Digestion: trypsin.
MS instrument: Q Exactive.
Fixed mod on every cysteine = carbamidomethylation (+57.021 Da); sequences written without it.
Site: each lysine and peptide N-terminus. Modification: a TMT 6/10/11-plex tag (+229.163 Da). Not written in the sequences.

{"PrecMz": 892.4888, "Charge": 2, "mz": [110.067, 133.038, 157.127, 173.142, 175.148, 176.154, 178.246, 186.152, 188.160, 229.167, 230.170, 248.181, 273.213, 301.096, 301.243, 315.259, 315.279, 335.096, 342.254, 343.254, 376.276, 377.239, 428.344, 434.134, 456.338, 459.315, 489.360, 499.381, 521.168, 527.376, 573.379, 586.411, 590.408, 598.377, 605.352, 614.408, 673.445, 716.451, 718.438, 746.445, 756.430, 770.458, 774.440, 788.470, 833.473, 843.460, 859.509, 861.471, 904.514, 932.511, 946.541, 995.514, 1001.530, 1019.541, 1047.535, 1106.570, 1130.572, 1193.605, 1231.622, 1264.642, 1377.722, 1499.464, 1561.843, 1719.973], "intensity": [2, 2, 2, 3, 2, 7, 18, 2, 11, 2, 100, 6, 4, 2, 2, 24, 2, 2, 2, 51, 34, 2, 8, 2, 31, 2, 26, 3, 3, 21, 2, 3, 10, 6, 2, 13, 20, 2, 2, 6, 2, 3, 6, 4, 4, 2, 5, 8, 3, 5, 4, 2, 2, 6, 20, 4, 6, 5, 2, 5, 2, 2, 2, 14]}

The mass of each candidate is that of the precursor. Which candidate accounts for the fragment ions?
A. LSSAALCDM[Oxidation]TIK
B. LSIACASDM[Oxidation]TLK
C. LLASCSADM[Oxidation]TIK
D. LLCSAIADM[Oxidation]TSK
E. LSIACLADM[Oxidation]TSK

Answer: C, LLASCSADM[Oxidation]TIK. Tally of matched b and y ions: 6 for A, 8 for B, 11 for C, 4 for D and 4 for E.

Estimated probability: 0.99
Peak assignments: tag ion (230.170); b(1) (343.254); y(1) (376.276); b(2) (456.338); y(2) (489.360); a(1) (315.259); b(3) (527.376); y(4)-CH4SO (673.445); b(8) (1047.535); b(4) (614.408); y(3) (590.408); b(6) (861.471); a(2) (428.344); b(5) (774.440); a(8) (1019.541); a(5) (746.445); b(9)-CH4SO (1130.572); y(9)-CH4SO (1193.605); b(7) (932.511); y(10)-CH4SO (1264.642); y(6)-CH4SO (859.509); y(8)-CH4SO (1106.570); y(7)-CH4SO (946.541); a(6) (833.473); y(5)-CH4SO (788.470); a(7) (904.514); a(3) (499.381); a(4) (586.411); b(10)-CH4SO (1231.622); y(11)-CH4SO (1377.722); b(5)-H2O (756.430); internal CSAD (434.134); y(3)-NH3 (573.379); b(6)-H2O (843.460)